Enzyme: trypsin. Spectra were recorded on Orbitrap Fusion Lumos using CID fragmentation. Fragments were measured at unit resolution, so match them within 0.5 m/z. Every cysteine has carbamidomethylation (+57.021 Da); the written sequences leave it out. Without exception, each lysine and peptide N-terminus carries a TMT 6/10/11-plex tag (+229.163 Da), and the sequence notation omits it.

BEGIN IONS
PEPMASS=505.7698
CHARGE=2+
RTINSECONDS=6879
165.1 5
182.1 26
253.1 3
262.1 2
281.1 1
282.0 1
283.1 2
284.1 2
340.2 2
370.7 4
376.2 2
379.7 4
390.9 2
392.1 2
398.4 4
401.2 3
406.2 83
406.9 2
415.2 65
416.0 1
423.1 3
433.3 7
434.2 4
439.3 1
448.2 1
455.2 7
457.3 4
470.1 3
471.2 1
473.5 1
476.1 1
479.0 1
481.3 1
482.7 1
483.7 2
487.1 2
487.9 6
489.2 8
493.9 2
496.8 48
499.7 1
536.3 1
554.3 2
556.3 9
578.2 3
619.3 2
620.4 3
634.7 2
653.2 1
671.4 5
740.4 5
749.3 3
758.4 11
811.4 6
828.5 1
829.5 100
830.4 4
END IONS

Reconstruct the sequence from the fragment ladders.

The neutral mass calculated from the precursor m/z 505.7698 and charge 2+ is 1009.525 Da.

Stepping through the y ions from the C-terminus, beginning from water plus a proton (19.018):
y1 182.1: +163.1 = Y
y2 253.1: +71.0 = A
y3 340.2: +87.1 = S
y4 455.2: +115.0 = D
y5 554.3: +99.1 = V
MH+ minus the last y ion: 456.2 = a gap consistent with A + R, or L/I + N, or Q + V, after taking off the terminal +229.16

We read the b series from the N-terminus, starting from a proton (1.007):
b2 457.3: +456.3 = a gap consistent with A + R, or L/I + N, or Q + V, after taking off the terminal +229.16
b3 556.3: +99.0 = V
b4 671.4: +115.1 = D
b5 758.4: +87.0 = S
b6 829.5: +71.1 = A
Difference between MH+ less water and the last b ion: 163.0 = Y

The steps fix <456.3>VDSAY, where a mass stands for residues that they leave open.

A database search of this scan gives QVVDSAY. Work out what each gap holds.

456.3 = (tmt)-QV (calculated 456.290)
Peptide mass: 1009.528 Da (calculated).

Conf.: 99%
Marked peaks: y1-NH3 = 165.1, y1 = 182.1, y2 = 253.1, y3 = 340.2, y4 = 455.2, b2 = 457.3, precursor-H2O 2+ = 496.8, y5 = 554.3, b3 = 556.3, b4 = 671.4, b5-H2O = 740.4, b5 = 758.4, b6-H2O = 811.4, b6 = 829.5, b6 isotope = 830.4